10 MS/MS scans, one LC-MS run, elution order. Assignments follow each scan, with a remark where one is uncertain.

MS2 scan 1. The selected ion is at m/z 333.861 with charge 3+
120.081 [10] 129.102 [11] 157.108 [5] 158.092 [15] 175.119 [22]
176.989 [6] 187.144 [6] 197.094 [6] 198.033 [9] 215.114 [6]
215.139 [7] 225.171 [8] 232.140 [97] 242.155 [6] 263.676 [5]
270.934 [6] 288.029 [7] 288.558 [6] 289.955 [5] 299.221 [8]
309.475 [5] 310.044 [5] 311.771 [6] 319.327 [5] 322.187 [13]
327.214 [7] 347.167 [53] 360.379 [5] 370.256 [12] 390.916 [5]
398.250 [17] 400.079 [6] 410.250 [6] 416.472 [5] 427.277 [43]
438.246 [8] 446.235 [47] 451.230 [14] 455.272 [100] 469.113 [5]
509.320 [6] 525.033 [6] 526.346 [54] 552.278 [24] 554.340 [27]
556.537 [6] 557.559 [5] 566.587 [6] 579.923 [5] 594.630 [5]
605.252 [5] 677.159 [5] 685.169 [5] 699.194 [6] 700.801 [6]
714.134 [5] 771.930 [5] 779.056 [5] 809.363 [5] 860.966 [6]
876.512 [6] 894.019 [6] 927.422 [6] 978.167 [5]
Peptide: RLGAGVVDGR (prob. 99%)
Precursor neutral mass: 998.561 Da
Residues the ladder does not order: R1-G3
Annotated peaks: 455.272: b5, 232.140: y2, 526.346: a6, 347.167: y3, 446.235: y4, 427.277: a5, 554.340: b6, 175.119: y1, 398.250: b4, 158.092: y1-NH3, 370.256: a4, 299.221: a3, 438.246: b5-NH3, 327.214: b3, 215.114: y2-NH3, 157.108: y1-H2O

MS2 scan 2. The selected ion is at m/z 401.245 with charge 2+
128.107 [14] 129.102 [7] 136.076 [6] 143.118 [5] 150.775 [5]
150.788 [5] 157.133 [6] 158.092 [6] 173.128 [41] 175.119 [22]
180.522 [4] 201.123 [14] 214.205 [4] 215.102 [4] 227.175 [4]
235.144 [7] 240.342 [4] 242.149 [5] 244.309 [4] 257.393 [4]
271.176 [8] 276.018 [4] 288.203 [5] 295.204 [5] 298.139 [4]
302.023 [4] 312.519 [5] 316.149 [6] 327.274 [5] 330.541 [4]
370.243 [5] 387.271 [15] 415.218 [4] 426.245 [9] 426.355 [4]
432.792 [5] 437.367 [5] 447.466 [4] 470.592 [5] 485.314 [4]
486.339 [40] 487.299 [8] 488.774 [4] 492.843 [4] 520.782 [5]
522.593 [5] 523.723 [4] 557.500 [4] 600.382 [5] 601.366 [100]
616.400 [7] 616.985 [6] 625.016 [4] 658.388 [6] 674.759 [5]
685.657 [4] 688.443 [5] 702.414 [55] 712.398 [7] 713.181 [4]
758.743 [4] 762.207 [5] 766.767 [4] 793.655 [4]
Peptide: VTDVVLR (prob. 99%)
Protein match: 5-oxoprolinase (CHLRE_07g325748v5, A0A2K3DJF9)
Precursor neutral mass: 800.475 Da
Residues the ladder does not order: none
Annotated peaks: 601.366: y5, 702.414: y6, 173.128: a2, 486.339: y4, 175.119: y1, 387.271: y3, 201.123: b2, 271.176: y2-NH3, 158.092: y1-NH3, 316.149: b3, 288.203: y2, 370.243: y3-NH3, 415.218: b4, 298.139: b3-H2O, 215.102: int DV

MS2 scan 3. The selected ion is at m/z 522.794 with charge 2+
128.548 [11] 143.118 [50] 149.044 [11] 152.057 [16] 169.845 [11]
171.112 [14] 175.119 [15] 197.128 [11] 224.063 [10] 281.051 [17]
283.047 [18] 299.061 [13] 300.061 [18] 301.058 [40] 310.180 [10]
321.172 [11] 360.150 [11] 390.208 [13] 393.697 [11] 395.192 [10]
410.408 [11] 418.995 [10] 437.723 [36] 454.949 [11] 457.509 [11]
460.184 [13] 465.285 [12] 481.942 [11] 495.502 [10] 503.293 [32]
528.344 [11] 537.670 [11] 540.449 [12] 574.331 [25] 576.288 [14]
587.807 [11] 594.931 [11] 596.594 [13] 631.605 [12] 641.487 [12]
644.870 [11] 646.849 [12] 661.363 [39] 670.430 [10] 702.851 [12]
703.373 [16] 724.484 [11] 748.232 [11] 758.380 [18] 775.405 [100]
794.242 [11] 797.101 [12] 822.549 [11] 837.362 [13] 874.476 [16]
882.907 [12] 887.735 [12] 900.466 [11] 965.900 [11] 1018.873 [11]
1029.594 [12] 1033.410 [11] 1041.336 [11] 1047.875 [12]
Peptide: GLVNSALSQR (prob. 99%)
Protein match: UBC core domain-containing protein (CHLRE_12g510300v5, A0A2K3D2N2)
Precursor neutral mass: 1043.573 Da
Residues the ladder does not order: G1-L2, S8-Q9
Annotated peaks: 775.405: y7, 143.118: a2, 661.363: y6, 503.293: y4, 574.331: y5, 758.380: y7-NH3, 874.476: y8, 175.119: y1, 171.112: b2, 390.208: y3

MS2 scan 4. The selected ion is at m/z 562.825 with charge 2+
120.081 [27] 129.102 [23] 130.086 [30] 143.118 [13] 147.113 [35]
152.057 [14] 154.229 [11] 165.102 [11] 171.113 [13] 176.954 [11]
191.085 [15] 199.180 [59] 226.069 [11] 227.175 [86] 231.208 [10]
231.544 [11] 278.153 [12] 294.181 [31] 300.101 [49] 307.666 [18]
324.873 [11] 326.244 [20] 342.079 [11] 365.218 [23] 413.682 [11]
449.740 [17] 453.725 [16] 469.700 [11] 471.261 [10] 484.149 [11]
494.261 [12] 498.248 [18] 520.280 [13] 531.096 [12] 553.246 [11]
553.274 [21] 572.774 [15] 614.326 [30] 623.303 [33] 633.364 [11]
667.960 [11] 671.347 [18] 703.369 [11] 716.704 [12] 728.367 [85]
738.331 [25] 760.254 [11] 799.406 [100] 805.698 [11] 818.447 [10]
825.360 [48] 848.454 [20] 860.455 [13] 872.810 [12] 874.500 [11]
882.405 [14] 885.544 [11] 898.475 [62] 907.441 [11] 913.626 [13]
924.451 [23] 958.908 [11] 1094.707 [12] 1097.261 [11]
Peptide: LLVAGGPGEVGR (prob. 90%)
Protein match: Uncharacterized protein (CHLRE_07g357450v5, A0A2K3DLS5)
Precursor neutral mass: 1123.635 Da
Residues the ladder does not order: P7-R12
Annotated peaks: 799.406: y9, 227.175: b2, 728.367: y8, 898.475: y10, 199.180: a2, 614.326: y6, 326.244: b3, 671.347: y7, 307.666: y6²⁺, 449.740: y10²⁺

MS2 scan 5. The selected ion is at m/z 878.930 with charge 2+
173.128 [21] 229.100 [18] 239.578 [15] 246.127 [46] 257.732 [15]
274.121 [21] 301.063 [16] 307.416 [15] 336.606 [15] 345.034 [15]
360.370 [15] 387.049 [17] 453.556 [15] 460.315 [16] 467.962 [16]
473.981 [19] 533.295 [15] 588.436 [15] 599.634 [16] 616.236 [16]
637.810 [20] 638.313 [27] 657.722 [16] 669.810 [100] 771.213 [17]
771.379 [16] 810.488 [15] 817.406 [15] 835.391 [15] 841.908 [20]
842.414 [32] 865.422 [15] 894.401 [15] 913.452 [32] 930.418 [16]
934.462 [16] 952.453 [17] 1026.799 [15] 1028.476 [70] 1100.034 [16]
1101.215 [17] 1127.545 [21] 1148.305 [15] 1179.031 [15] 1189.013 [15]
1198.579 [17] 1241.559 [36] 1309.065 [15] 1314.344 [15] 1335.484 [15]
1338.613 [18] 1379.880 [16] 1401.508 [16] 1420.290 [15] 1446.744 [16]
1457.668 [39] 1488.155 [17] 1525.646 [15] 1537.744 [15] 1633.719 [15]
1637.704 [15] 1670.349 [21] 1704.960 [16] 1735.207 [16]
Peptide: VSIGSDAVDAAQAYYAR (prob. 90%)
Protein match: Uncharacterized protein (CHLRE_11g481500v5, A0A2K3D8R8)
Precursor neutral mass: 1755.845 Da
Residues the ladder does not order: V1-I3, G4-D6, Q12-R17
Annotated peaks: 1028.476: y9, 1457.668: y14, 842.414: y7, 913.452: y8, 1127.545: y10, 1198.579: y11, 771.379: y6

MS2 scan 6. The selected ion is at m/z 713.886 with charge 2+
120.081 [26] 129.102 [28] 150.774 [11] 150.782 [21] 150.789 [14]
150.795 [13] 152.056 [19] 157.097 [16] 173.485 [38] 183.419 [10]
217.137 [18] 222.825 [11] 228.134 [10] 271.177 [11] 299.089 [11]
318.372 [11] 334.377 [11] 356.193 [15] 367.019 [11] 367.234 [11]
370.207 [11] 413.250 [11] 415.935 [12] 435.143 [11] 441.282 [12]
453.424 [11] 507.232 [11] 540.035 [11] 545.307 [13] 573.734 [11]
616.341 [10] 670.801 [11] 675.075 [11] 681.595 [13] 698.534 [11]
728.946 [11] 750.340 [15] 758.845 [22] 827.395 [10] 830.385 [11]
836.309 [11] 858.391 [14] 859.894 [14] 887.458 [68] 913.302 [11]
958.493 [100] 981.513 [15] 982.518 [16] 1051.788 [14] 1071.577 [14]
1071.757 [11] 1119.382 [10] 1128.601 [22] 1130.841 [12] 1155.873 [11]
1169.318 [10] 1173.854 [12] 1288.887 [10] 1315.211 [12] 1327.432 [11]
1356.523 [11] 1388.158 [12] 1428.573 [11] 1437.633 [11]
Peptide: VGAAGLAGDVAALGER (prob. 99%)
Protein match: Uncharacterized protein (CHLRE_14g631250v5, A0A2K3CYS5)
Precursor neutral mass: 1425.757 Da
Residues the ladder does not order: V1-G2, G8-V10, A12-R16
Annotated peaks: 958.493: y10, 887.458: y9, 129.102: a2, 1128.601: y12, 157.097: b2, 356.193: b5, 1071.577: y11, 545.307: y5, 616.341: y6, 228.134: b3

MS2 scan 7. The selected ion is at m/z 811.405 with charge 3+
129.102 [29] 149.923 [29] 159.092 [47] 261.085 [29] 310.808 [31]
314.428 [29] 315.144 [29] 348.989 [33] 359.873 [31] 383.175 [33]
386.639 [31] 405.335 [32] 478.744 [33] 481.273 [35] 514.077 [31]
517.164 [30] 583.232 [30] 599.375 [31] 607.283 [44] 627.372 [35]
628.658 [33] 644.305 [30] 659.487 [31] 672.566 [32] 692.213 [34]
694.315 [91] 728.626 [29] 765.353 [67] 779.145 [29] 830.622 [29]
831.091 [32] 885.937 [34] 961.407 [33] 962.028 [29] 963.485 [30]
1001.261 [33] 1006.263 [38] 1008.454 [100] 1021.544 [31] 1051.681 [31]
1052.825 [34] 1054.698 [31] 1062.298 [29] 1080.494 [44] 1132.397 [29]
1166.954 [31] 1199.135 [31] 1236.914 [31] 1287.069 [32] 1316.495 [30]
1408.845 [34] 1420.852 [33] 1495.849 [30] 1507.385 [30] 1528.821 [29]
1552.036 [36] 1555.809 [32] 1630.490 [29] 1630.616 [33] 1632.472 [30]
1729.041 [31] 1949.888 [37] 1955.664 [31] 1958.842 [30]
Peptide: AGWLKPGEVTVSQAGWASPGYDR (prob. 60%) / anything else (prob. 40%)
Precursor neutral mass: 2431.193 Da
Annotated peaks: 1008.454: y9, 694.315: y6, 765.353: y7, 159.092: immonium W, 607.283: y5, 1021.544: b10-H2O, 315.144: b3

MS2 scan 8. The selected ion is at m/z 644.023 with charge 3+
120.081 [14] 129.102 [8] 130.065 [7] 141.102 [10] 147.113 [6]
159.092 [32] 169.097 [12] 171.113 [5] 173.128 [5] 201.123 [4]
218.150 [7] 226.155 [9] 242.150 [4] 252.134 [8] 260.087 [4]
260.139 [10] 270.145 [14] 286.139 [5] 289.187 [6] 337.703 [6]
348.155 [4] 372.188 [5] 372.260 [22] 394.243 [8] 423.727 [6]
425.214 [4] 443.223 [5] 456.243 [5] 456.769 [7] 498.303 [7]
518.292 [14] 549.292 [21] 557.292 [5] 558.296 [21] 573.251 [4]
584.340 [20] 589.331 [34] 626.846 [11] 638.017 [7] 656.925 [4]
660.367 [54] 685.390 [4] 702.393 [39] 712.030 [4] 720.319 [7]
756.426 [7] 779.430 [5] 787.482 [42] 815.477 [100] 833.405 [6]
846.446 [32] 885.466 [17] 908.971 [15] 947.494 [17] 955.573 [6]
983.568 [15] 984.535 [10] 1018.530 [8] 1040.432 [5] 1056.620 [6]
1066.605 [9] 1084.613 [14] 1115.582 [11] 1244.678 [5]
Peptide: DRLIFGLPATWAATQAAK (prob. 99%)
Protein match: Uncharacterized protein (CHLRE_14g630847v5, A8IUU3)
Precursor neutral mass: 1929.047 Da
Residues the ladder does not order: D1-I4, F5-G6, T14-Q15
Annotated peaks: 815.477: b7, 660.367: y7, 787.482: a7, 702.393: b6, 589.331: y6, 846.446: y8, 159.092: immonium W, 549.292: y11-H2O²⁺, 558.296: y11²⁺, 947.494: y9, 983.568: b9, 1084.613: b10, 120.081: immonium F, 270.145: int PAT, 518.292: y5, 169.097: int PA, 1115.582: y11, 626.846: b11-H2O²⁺, 141.102: int PA-CO, 1066.605: b10-H2O, 129.102: y1-H2O, 1018.530: y10, 252.134: int PAT-H2O, 638.017: precursor-H2O³⁺, 218.150: y2, 456.769: b8²⁺, 498.303: b4, 423.727: y8²⁺, 955.573: a9, 1056.620: a10, 147.113: y1, 289.187: y3, 372.188: int AATQ, 171.113: int GL, 201.123: y2-NH3

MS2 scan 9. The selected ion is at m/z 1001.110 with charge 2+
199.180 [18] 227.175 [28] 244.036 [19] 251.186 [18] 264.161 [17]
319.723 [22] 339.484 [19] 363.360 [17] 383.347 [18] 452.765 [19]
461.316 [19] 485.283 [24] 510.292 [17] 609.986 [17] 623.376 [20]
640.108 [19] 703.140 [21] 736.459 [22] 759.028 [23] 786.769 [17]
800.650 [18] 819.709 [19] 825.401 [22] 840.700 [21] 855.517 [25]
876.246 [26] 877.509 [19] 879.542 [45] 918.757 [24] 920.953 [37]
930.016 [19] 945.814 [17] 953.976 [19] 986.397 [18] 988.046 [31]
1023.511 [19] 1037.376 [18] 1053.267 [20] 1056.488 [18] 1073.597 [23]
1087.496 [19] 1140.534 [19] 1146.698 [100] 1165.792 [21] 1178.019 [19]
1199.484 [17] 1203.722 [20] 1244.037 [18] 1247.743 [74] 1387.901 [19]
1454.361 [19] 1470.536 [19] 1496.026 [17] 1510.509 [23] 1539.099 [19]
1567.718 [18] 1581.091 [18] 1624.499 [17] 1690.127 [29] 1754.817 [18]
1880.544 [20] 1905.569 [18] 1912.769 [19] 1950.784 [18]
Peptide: LLLAETITPGLPLLAPAAAR (prob. 90%)
Protein match: Protein kinase domain-containing protein (CHLRE_10g455000v5, A0A2K3DBF5)
Precursor neutral mass: 2000.205 Da
Residues the ladder does not order: L3-I7, P9-L11, P12-A15, P16-R20
Annotated peaks: 1146.698: y12, 1247.743: y13, 879.542: y9, 227.175: b2, 855.517: b8, 485.283: y5, 736.459: b7-H2O, 623.376: b6-H2O, 199.180: a2

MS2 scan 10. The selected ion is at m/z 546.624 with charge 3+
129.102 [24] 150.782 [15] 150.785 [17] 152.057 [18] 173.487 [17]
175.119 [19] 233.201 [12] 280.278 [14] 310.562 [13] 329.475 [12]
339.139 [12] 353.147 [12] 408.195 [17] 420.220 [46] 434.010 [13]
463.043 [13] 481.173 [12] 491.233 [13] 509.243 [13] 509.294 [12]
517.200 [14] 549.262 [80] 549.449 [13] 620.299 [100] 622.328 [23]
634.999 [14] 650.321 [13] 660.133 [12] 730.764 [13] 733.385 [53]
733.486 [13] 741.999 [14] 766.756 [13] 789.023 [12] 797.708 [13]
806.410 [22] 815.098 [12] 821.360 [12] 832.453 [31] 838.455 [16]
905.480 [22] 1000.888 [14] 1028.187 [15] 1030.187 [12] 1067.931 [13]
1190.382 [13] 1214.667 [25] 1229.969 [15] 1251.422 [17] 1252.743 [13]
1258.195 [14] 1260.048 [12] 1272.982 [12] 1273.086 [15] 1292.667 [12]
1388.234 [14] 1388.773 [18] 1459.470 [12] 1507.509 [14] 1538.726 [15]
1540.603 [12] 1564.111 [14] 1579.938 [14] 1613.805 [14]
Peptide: GVLEM(ox)FIVLAESSAR (prob. 90%)
Protein match: TOG domain-containing protein (CHLRE_14g633750v5, A0A2K3CZ10)
Precursor neutral mass: 1636.850 Da
Residues the ladder does not order: G1-I7, S12-A14
Annotated peaks: 620.299: y6, 549.262: y5, 733.385: y7, 420.220: y4, 832.453: y8, 129.102: a2, 806.410: b7, 905.480: b8, 175.119: y1, 408.195: int M(ox)FI

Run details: Sampled organism(s): Chlamydomonas reinhardtii. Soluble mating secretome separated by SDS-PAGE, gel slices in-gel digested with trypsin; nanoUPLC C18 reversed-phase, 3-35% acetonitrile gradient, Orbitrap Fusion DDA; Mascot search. Sample conditions: material: soluble secretome of mating gametes; extract: SDS-PAGE gel slice, tryptic digest. Protease used: trypsin. Instrument: Orbitrap Fusion.